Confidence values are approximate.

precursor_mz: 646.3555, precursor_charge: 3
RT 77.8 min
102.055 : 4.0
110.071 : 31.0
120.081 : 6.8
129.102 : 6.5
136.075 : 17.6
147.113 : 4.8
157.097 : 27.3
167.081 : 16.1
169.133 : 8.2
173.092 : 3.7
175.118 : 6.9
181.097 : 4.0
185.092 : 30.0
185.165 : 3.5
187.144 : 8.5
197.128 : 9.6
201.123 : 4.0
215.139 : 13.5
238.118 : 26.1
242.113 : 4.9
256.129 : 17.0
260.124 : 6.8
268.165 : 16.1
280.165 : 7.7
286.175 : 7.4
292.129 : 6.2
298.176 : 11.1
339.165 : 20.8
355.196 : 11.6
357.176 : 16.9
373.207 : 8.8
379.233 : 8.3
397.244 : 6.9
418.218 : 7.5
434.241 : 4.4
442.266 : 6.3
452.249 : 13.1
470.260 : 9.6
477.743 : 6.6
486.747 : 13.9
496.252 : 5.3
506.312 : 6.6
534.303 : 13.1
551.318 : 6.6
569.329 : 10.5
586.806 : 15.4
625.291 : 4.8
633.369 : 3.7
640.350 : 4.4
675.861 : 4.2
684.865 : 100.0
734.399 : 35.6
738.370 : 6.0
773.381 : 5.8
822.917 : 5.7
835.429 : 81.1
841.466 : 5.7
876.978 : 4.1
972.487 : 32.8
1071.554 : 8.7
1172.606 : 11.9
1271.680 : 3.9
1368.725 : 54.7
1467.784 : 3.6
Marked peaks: y1 (175.12) | y4 (496.25) | y5 (625.29) | y6 (738.37) | y7 (835.43) | y7^2 (418.22) | y8 (972.49) | y8^2 (486.75) | y9 (1071.55) | y10 (1172.61) | y10^2 (586.81) | y11 (1271.68) | y12 (1368.73) | y12^2 (684.87) | y13 (1467.78) | y13^2 (734.40) | y15^2 (841.47) | y16^2 (876.98) | b2 (185.09) | b3 (256.13) | b4 (357.18) | b5 (470.26) | b6 (569.33) | y8-18^2 (477.74) | y12-18^2 (675.86) | b2-18 (167.08) | b3-18 (238.12) | b4-18 (339.17) | b5-18 (452.25) | b6-18 (551.32) | a2 (157.10) | a5 (442.27) | prec-18^3 (640.35) | int. VP-28 (169.13) | int. AT (173.09) | int. TI-28 (187.14) | int. VP (197.13) | int. VT (201.12) | int. TI (215.14) | int. SAT-18 (242.11) | int. SAT (260.12) | int. ATI-18 (268.17) | int. PVT-18 (280.17) | int. ATI (286.18) | int. PVT (298.18) | int. SATI (373.21) | int. VPVT (397.24) | int. PVTVH (534.30) | immonium E (102.06) | immonium H (110.07) | immonium Y (136.08)
Interpretation: PSATIVPVTVHPLEYTGR, confident
PTMs: none
Elemental formula: C88H141N23O26
Calculated monoisotopic mass: 1936.0418 Da
Mass error: +1.5 ppm
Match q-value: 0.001
Observed mass: 1936.045 Da
Stretches of unproven order: P1-S2, Y15-G17

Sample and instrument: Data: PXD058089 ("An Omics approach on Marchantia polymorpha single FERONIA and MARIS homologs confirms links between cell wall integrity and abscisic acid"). The sample derives from Marchantia polymorpha. Recorded for this sample: run type: fraction series; material: thallus with rhizoids; pooled conditions: Tak-1, Tak-2, Mpfer-1, Mpmri-1; extract: strong cation exchange fractionation; fraction: SCX fraction 8. The digestion used trypsin. Instrument = Q Exactive Plus; fragmentation = HCD.